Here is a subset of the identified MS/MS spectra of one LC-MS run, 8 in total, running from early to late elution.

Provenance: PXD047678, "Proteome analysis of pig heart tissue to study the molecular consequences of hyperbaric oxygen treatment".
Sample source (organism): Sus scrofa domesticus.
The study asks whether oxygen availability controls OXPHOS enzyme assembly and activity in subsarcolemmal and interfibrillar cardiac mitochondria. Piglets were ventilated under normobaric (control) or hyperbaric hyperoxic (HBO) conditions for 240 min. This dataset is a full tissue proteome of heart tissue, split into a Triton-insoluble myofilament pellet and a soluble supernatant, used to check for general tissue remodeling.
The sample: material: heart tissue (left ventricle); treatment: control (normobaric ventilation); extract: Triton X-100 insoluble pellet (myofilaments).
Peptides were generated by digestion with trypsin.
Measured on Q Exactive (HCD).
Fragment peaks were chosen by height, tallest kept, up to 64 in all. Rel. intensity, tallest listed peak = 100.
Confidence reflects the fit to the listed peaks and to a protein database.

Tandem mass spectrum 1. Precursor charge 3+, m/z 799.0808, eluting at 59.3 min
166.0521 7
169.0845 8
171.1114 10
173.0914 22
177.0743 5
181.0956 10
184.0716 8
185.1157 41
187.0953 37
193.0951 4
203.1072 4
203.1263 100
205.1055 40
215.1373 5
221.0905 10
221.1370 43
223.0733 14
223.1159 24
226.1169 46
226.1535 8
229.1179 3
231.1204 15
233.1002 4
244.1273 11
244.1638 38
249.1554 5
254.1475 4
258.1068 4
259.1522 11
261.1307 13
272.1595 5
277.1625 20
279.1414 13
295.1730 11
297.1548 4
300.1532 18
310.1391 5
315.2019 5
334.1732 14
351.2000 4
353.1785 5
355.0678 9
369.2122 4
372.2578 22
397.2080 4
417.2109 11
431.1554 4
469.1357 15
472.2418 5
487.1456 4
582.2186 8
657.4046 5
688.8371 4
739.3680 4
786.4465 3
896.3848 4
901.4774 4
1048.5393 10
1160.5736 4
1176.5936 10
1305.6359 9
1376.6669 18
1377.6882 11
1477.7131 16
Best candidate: ATAVELGYLTAEQFDEWVKPK [very high, 99%]
Mods: none
Molecular formula: C111H167N25O34
Precursor error: +4.1 ppm
Explained intensity: 33%
Annotation: b2 at 173.0914, b3-H2O at 226.1169, y2-H2O at 226.1535, b3 at 244.1273, y2 at 244.1638, internal TAV-H2O at 254.1475, internal TAV at 272.1595, internal AVE at 300.1532, internal LGY at 334.1732, y3 at 372.2578, internal DEW at 431.1554, b5 at 472.2418, y5 at 657.4046, y11++ at 688.8371, y12++ at 739.3680, y6 at 786.4465, y7 at 901.4774, y8 at 1048.5393, y9 at 1176.5936, y10 at 1305.6359, y11 at 1376.6669, y12 at 1477.7131

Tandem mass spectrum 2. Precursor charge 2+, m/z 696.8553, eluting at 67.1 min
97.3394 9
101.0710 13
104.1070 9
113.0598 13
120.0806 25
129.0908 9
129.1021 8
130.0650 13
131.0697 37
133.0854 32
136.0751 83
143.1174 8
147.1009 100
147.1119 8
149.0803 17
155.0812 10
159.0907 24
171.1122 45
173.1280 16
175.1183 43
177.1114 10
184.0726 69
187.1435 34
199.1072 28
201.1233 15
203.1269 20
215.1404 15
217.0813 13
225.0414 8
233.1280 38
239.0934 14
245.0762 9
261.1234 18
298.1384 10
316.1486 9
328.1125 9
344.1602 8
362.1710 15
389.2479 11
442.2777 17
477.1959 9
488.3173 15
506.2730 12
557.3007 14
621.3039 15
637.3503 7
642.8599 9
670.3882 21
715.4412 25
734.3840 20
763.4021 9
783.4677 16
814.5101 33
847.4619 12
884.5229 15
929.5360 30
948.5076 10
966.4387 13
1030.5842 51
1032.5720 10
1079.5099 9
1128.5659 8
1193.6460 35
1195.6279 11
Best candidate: LSDETLLDIM[Oxidation]AR [high, 90%]
Mods: oxidation on M10
Molecular formula: C58H101N15O22S
Precursor error: -0.4 ppm
Explained intensity: 18%
Annotation: a2 at 173.1280, y1 at 175.1183, b2 at 201.1233, b3-H2O at 298.1384, b3 at 316.1486, y4-CH4SO at 442.2777, y4 at 506.2730, y5-CH4SO at 557.3007, y5 at 621.3039, y6-CH4SO at 670.3882, y6 at 734.3840, y7-CH4SO at 783.4677, y7 at 847.4619, y8 at 948.5076
Likely also present: TPYTDVNIVTIR (2+), giving b2 at 199.1072, b3 at 362.1710, y3 at 389.2479, y4 at 488.3173, y6 at 715.4412, y7 at 814.5101, y8 at 929.5360, y9 at 1030.5842, y10 at 1193.6460

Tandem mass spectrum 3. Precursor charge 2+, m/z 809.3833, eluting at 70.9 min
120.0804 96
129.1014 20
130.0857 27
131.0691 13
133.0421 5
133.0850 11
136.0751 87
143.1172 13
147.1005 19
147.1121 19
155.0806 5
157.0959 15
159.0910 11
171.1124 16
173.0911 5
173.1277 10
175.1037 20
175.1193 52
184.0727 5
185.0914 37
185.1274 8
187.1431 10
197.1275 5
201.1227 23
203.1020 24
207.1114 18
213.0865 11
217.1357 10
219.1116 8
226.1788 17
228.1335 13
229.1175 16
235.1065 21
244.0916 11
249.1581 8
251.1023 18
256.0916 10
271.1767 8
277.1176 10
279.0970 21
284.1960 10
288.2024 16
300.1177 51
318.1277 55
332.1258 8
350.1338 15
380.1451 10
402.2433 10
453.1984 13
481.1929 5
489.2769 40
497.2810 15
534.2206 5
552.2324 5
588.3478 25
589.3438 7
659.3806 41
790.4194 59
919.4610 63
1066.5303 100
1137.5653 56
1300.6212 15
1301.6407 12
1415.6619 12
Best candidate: TTDYAFEMAVSNIR [very high, 99%]
Mods: none
Molecular formula: C70H108N18O24S
Precursor error: +1.0 ppm
Explained intensity: 75%
Annotation: immonium F at 120.0804, immonium Y at 136.0751, internal AV-CO at 143.1172, internal AV at 171.1124, y1 at 175.1193, b2-H2O at 185.0914, b2 at 203.1020, internal YA-CO at 207.1114, internal AF at 219.1116, internal NI at 228.1335, internal YA at 235.1065, internal DY-CO at 251.1023, y2-NH3 at 271.1767, internal FE at 277.1176, internal DY at 279.0970, y2 at 288.2024, b3-H2O at 300.1177, b3 at 318.1277, internal EMA at 332.1258, internal DYA at 350.1338, internal TDY at 380.1451, y3 at 402.2433, a4 at 453.1984, b4 at 481.1929, y4 at 489.2769, b5-H2O at 534.2206, b5 at 552.2324, y5 at 588.3478, y6 at 659.3806, y7 at 790.4194, y8 at 919.4610, y9 at 1066.5303, y10 at 1137.5653, y11 at 1300.6212, y12 at 1415.6619

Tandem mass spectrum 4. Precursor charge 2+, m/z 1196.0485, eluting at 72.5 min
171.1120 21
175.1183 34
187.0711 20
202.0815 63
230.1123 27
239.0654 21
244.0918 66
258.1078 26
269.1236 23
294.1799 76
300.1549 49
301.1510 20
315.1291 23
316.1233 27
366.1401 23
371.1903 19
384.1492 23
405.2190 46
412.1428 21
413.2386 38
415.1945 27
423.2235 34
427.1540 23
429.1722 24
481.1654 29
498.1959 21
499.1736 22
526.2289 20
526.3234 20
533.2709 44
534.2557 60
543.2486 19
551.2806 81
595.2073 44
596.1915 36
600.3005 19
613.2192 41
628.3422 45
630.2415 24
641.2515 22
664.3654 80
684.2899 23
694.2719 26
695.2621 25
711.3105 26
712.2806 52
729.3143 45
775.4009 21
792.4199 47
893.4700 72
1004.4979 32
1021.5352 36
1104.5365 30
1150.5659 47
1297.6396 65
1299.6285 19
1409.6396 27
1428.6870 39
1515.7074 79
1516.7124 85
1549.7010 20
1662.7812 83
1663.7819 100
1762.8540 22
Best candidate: ADGANSNVFSMFEQTQIQEFK [very high, 99%]
Mods: none
Molecular formula: C104H155N27O36S
Precursor error: -1.0 ppm
Explained intensity: 69%
From protein: MYL2 (MYL2, Q8MHY0)
Annotation: b2 at 187.0711, internal NS at 202.0815, internal QT at 230.1123, b3 at 244.0918, internal EQ at 258.1078, y2 at 294.1799, internal SNV at 301.1510, b4 at 315.1291, internal NSN at 316.1233, internal IQE at 371.1903, b5-NH3 at 412.1428, internal NSNV at 415.1945, y3 at 423.2235, b5 at 429.1722, b6-H2O at 498.1959, b6-NH3 at 499.1736, y4-H2O at 533.2709, y4-NH3 at 534.2557, y4 at 551.2806, b7-NH3 at 613.2192, b7 at 630.2415, y5 at 664.3654, b8-H2O at 711.3105, b8-NH3 at 712.2806, b8 at 729.3143, y6-NH3 at 775.4009, y6 at 792.4199, y7 at 893.4700, y8-NH3 at 1004.4979, y8 at 1021.5352, y9 at 1150.5659, y10 at 1297.6396, y11 at 1428.6870, y12 at 1515.7074, y12 M+1 at 1516.7124, y13 at 1662.7812, y13 M+1 at 1663.7819

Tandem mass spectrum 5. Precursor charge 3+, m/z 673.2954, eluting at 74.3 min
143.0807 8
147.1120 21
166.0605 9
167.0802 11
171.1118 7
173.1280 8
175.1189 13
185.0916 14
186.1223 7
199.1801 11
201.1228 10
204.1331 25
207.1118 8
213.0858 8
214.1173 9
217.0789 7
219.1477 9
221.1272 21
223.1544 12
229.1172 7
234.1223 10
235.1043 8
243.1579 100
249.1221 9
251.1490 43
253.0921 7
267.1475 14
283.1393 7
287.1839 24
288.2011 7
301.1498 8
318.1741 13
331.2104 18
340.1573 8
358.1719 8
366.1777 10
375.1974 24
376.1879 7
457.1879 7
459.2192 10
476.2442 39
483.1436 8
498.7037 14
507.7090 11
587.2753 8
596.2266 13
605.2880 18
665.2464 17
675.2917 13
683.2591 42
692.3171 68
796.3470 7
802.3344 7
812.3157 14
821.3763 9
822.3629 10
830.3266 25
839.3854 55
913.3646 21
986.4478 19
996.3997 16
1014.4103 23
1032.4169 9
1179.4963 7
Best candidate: LHDDDSFTTFFSETGNGK [very high, 99%]
Mods: none
Molecular formula: C88H124N22O33
Precursor error: -2.8 ppm
Explained intensity: 66%
Annotation: y1 at 147.1120, y2-H2O at 186.1223, y2 at 204.1331, internal SF-CO at 207.1118, internal SE at 217.0789, internal FT-CO at 221.1272, a2 at 223.1544, internal SF at 235.1043, internal FT at 249.1221, b2 at 251.1490, internal HD at 253.0921, y3-NH3 at 301.1498, y3 at 318.1741, y4-NH3 at 358.1719, b3 at 366.1777, y4 at 375.1974, b8-H2O++ at 457.1879, y5-NH3 at 459.2192, y5 at 476.2442, internal HDDD at 483.1436, b9-H2O++ at 507.7090, y6-H2O at 587.2753, b5 at 596.2266, y6 at 605.2880, b6-H2O at 665.2464, y7-NH3 at 675.2917, b6 at 683.2591, y7 at 692.3171, a7 at 802.3344, b7-H2O at 812.3157, y8-H2O at 821.3763, y8-NH3 at 822.3629, b7 at 830.3266, y8 at 839.3854, b8-H2O at 913.3646, y9 at 986.4478, b9-H2O at 1014.4103, b9 at 1032.4169, b10 at 1179.4963

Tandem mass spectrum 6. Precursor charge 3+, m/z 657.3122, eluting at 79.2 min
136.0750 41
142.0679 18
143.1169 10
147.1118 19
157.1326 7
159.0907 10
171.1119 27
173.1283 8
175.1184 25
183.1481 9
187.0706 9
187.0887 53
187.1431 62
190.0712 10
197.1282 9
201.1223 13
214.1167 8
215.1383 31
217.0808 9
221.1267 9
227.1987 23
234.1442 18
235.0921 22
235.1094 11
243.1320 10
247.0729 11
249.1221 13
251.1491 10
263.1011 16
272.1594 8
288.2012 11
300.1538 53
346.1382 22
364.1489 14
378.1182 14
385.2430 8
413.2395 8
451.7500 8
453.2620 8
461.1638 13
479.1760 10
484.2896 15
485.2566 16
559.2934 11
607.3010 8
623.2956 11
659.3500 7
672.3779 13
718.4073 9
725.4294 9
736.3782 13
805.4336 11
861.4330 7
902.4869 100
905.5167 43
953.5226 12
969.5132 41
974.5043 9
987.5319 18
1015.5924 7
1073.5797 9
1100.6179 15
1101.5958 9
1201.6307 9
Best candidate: MMDFDTFLPM[Oxidation]LQHISK [high, 90%]
Mods: oxidation on M10
Molecular formula: C88H136N20O25S3
Precursor error: +0.0 ppm
Explained intensity: 19%
Annotation: y1 at 147.1118, y2 at 234.1442, a2 at 235.0921, b3 at 378.1182, y8-CH4SO++ at 453.2620, y4 at 484.2896, y8++ at 485.2566, y6 at 725.4294, y8-CH4SO at 905.5167, y8 at 969.5132

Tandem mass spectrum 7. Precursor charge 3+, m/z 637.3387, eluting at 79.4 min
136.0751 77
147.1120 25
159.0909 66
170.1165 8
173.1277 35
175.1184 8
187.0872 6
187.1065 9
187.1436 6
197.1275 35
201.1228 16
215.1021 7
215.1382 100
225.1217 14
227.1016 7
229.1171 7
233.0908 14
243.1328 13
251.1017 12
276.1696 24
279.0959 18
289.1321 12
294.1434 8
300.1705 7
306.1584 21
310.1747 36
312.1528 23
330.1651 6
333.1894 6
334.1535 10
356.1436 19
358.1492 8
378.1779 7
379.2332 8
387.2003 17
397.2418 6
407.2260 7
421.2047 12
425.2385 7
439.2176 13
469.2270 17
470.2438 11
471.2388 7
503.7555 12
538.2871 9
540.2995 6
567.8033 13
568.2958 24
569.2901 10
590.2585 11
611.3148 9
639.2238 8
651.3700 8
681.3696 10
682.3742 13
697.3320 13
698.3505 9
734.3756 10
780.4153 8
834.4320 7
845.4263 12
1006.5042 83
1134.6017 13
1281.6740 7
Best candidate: EISLWFKPEELVEYK [very high, 99%]
Mods: none
Molecular formula: C92H136N18O26
Precursor error: +3.6 ppm
Explained intensity: 72%
Annotation: immonium Y at 136.0751, y1 at 147.1120, immonium W at 159.0909, internal IS-CO at 173.1277, internal IS at 201.1228, a2 at 215.1382, b2-H2O at 225.1217, internal PE at 227.1016, internal VE at 229.1171, b2 at 243.1328, internal FK at 276.1696, internal LW at 300.1705, internal WF-CO at 306.1584, y2 at 310.1747, b3-H2O at 312.1528, b3 at 330.1651, internal WF at 334.1535, internal PEE at 356.1436, internal SLW at 387.2003, y3-H2O at 421.2047, b4-H2O at 425.2385, y3 at 439.2176, internal PEEL at 469.2270, y8++ at 503.7555, y4 at 538.2871, y9++ at 567.8033, internal PEELV at 568.2958, b5-H2O at 611.3148, y5 at 651.3700, y11++ at 734.3756, y6 at 780.4153, y13++ at 834.4320, y8 at 1006.5042, y9 at 1134.6017, y10 at 1281.6740
Likely also present: HGYPLIIYDVFPDAC[Carbamidomethyl]K (3+), giving b3 at 358.1492, y3 at 378.1779, y5 at 590.2585, b6 at 681.3696

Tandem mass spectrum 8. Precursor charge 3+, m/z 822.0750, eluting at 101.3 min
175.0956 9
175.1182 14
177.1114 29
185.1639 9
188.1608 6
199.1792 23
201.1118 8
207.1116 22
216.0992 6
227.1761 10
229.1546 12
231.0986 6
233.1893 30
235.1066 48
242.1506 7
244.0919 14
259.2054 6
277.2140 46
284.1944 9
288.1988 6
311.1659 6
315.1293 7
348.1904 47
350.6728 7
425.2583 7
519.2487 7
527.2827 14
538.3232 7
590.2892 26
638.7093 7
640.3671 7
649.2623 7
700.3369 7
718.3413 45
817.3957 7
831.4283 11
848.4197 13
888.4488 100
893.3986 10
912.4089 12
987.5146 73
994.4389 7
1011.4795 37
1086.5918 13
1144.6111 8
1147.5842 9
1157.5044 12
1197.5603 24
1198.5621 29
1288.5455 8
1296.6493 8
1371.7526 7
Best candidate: LLGDAAVSFTENC[Carbamidomethyl]VVGIQANTER [very high, 99%]
Mods: carbamidomethylation on C13
Molecular formula: C104H170N30O37S
Precursor error: -1.3 ppm
Explained intensity: 42%
Annotation: y1 at 175.1182, a2 at 199.1792, b2 at 227.1761, internal AAV at 242.1506, internal GDA at 244.0919, b3 at 284.1944, internal GDAA at 315.1293, y6-H2O++ at 350.6728, y4 at 519.2487, y5 at 590.2892, b7 at 640.3671, y6-H2O at 700.3369, y6 at 718.3413, y7 at 831.4283, y8 at 888.4488, y9 at 987.5146, y10 at 1086.5918